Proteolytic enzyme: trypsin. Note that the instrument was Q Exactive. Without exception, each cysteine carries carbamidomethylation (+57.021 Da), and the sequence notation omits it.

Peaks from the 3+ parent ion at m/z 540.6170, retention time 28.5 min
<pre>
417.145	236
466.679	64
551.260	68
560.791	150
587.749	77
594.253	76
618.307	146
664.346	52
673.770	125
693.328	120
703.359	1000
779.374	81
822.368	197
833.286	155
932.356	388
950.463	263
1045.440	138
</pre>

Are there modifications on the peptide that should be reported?
Negative.

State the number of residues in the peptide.
15 residues in total.

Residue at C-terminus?
Lysine, written K.

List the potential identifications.
TIGLDGLKEVCEASK (confident)

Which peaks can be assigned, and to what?
mz,ion
560.791,y10++
594.253,y5
618.307,y11++
693.328,y6
703.359,y13++
822.368,y7
950.463,y8

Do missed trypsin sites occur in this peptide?
Uncut after K8; total 1.

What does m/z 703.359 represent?
m/z: 703.359 | Ion: y13++ | Description: the last 13 residues (GLDGLKEVCEASK), charge 2+

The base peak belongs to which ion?
The peak at m/z 703.359 is y13++: the last 13 residues (GLDGLKEVCEASK), charge 2+.